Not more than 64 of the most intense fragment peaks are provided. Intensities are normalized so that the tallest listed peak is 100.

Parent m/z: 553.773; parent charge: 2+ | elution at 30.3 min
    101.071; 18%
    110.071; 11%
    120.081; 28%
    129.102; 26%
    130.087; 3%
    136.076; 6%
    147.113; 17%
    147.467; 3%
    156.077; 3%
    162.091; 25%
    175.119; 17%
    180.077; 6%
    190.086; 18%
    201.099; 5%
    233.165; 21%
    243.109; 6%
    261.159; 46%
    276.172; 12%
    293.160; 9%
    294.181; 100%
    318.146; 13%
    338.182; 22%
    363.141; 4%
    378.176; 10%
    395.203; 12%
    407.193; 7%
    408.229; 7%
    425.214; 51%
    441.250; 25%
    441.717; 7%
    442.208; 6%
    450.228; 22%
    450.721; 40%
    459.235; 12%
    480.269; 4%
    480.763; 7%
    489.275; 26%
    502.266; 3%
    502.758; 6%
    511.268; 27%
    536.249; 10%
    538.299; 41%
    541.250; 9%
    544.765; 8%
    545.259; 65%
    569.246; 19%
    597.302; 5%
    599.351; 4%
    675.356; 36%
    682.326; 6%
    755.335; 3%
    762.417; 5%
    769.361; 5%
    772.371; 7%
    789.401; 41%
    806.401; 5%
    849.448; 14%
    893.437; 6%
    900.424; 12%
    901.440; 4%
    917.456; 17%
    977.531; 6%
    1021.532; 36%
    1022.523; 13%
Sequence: (+42.01)-FQNHISYR
P(correct): 90%
Calculated mass: 1105.5305 Da | Bonds covered: 7 of 7 | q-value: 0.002 | Stretches of unproven order: none
Peak assignments: 175.119 (y1), 338.182 (y2), 425.214 (y3), 538.299 (y4), 675.356 (y5), 789.401 (y6), 395.203 (y6^2), 917.456 (y7), 459.235 (y7^2), 190.086 (b1), 318.146 (b2), 569.246 (b4), 682.326 (b5), 769.361 (b6), 772.371 (y6-NH3), 900.424 (y7-NH3), 450.228 (y7-H2O^2), 450.721 (y7-NH3^2), 162.091 (a1), 541.250 (a4), 544.765 (p-H2O^2), 545.259 (p-NH3^2), 243.109 (QN internal), 101.071 (Imm-Q), 110.071 (Imm-H), 120.081 (Imm-F), 136.076 (Imm-Y)

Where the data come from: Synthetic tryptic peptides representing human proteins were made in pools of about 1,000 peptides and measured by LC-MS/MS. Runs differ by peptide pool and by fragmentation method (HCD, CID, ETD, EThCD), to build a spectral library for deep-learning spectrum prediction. The sample: run type: standard; material: synthetic tryptic peptide pool. How were the spectra acquired? On Orbitrap Fusion ETD, using HCD. No biological sample was used; the peptides were synthesised.